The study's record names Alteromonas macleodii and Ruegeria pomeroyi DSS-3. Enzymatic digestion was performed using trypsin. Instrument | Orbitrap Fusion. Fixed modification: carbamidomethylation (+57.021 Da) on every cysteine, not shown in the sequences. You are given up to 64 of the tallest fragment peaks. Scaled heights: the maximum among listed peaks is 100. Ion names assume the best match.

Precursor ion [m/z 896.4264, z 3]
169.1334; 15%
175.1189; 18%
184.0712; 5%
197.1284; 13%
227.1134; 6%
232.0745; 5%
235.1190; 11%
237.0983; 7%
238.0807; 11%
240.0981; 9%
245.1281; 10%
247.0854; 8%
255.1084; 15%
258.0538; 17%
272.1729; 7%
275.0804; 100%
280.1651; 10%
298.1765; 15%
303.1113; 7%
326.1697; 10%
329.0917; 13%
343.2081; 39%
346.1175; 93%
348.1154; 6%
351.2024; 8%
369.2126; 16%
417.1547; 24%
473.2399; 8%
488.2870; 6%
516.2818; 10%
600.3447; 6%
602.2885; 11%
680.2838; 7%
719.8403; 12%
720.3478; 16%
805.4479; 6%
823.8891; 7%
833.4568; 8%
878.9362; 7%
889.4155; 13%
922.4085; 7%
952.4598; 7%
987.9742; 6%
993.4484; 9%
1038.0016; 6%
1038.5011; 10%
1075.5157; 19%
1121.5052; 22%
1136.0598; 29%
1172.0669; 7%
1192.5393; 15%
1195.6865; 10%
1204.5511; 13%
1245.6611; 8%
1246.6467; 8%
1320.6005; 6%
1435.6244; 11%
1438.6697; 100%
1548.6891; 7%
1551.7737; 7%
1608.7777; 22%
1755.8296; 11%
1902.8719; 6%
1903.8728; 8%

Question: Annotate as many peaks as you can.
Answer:
internal PV-28: 169.1334
y1: 175.1189
internal PV: 197.1284
internal CA: 232.0745
internal PH: 235.1190
a2: 247.0854
b2-17: 258.0538
y2: 272.1729
b2: 275.0804
internal PVT-18: 280.1651
internal PVT: 298.1765
internal CAA: 303.1113
b3-17: 329.0917
y3: 343.2081
b3: 346.1175
internal APVT: 369.2126
b4: 417.1547
internal PVTAF: 516.2818
y6: 602.2885
y13^2: 719.8403
y13^2 M+1: 720.3478
y8: 889.4155
y19^2: 1038.0016
y19^2 M+1: 1038.5011
y10: 1075.5157
y21^2: 1136.0598
y11: 1204.5511
y13: 1438.6697
y15: 1608.7777
y16: 1755.8296

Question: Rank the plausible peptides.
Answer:
* NCAAPVTAFFGLPHESVTWSGDAPR, very high

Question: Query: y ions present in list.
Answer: y1, y2, y3, y6, y8, y10, y11, y13, y15, y16, y19 and y21.